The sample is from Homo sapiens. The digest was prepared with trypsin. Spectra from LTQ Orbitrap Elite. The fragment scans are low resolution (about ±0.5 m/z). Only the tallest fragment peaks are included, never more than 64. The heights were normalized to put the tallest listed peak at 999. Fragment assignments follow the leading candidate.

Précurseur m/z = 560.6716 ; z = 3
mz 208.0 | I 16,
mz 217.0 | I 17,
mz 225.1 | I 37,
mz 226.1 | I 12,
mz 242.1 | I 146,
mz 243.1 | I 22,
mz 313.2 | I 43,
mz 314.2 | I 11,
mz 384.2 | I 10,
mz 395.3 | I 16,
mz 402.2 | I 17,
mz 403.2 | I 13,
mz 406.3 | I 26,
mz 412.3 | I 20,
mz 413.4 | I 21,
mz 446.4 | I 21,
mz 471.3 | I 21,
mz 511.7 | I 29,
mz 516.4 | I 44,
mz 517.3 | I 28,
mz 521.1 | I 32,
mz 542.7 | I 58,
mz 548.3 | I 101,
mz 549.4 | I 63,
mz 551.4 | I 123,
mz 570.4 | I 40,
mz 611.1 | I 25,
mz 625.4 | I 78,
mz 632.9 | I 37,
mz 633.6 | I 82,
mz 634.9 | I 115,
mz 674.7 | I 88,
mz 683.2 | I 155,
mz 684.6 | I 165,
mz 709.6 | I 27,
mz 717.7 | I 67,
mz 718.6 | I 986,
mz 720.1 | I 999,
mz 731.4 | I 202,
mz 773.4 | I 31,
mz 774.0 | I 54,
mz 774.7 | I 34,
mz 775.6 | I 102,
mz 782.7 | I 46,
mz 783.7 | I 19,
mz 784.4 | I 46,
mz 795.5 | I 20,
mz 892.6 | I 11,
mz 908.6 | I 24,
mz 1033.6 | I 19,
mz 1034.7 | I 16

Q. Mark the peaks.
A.
225.1	b2-NH3
242.1	b2
313.2	b3
406.3	y4
412.3	b4
471.3	y9++
521.1	y10++
570.4	y11++
634.9	y12++
684.6	y13++
720.1	y14++

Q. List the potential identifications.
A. LQAVEVVITHLAPGTK(+4.03) (99%)

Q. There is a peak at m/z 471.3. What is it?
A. m/z 471.3 is assigned as y9++, that is, the last 9 residues (ITHLAPGTK), charge 2+.

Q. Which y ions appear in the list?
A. y4, y9, y10, y11, y12, y13 and y14.